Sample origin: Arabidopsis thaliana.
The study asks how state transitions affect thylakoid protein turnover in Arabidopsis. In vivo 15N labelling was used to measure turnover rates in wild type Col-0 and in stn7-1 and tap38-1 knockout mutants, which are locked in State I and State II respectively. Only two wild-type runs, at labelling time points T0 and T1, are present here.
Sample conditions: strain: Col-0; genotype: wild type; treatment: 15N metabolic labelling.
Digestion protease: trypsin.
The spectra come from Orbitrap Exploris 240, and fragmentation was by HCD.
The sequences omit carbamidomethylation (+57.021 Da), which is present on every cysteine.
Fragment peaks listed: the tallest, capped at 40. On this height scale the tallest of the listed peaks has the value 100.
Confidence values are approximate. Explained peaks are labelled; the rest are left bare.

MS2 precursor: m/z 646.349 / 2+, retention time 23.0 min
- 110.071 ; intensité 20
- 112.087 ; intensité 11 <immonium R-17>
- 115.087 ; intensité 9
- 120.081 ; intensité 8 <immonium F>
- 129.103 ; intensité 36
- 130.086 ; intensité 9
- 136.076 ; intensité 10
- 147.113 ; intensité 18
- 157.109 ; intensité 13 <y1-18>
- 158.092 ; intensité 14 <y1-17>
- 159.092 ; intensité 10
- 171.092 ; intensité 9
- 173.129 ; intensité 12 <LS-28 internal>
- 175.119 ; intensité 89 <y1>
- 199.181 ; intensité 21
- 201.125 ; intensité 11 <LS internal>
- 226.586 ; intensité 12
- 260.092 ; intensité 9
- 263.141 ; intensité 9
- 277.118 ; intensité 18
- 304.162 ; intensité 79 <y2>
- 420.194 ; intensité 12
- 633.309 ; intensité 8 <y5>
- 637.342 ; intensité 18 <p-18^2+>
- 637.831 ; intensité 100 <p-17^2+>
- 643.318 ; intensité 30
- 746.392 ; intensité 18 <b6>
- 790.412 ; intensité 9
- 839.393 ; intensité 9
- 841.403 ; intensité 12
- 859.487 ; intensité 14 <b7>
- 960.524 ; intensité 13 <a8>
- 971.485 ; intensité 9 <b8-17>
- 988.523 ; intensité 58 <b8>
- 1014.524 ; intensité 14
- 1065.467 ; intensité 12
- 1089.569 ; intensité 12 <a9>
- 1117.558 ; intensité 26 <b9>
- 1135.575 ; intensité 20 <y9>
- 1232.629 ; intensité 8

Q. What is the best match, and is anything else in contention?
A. RFNQLSIEER
ID confidence: 99%

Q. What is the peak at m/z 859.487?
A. The ion at m/z 859.487 is b7, corresponding to the first 7 residues (RFNQLSI), charge 1+.

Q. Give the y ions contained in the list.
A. y1, y2, y5 and y9.

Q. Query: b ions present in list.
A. b6, b7, b8 and b9.

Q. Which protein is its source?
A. FLUCTUATING-LIGHT-ACCLIMATION protein 1, chloroplastic (FLAP1, Q8RWI0), residues 281 to 290; it is shared, with other genes numbering 1.